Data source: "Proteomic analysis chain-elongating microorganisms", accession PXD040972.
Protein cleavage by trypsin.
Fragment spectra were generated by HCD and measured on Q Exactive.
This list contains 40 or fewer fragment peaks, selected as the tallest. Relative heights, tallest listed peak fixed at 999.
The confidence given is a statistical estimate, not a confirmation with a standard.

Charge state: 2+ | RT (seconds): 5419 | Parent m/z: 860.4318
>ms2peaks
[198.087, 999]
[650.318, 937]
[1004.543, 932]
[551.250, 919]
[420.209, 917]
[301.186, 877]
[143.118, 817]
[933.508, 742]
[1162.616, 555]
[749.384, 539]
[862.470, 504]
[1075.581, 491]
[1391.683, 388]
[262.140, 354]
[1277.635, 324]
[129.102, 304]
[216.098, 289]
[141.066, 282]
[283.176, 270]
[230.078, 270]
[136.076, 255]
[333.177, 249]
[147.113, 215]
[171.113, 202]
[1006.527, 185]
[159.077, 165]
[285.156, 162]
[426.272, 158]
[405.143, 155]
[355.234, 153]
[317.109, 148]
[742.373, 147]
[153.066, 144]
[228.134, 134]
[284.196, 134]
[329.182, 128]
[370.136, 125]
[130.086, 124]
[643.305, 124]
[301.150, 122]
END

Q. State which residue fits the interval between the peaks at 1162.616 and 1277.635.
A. The spacing of 115.019 matches aspartate (D), whose residue mass is 115.027.

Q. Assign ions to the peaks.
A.
m/z 129.10: y1-H2O
m/z 130.09: y1-NH3
m/z 141.07: b2-H2O
m/z 147.11: y1
m/z 159.08: b2
m/z 198.09: b3-H2O
m/z 216.10: b3
m/z 262.14: y2
m/z 284.20: int(ALV)
m/z 285.16: int(GIN)
m/z 301.19: a4
m/z 329.18: b4
m/z 333.18: y3
m/z 355.23: int(AALV)
m/z 420.21: y4
m/z 1162.62: y12
m/z 1277.64: y13
m/z 1391.68: y14

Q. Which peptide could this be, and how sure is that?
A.
1. ASGINDAAAALVVM[+15.9949]SADK: 0.99

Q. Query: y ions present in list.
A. y1, y2, y3, y4, y12, y13 and y14.

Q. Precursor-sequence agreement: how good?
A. The computed m/z is 860.4327; the error is therefore -1.1 ppm.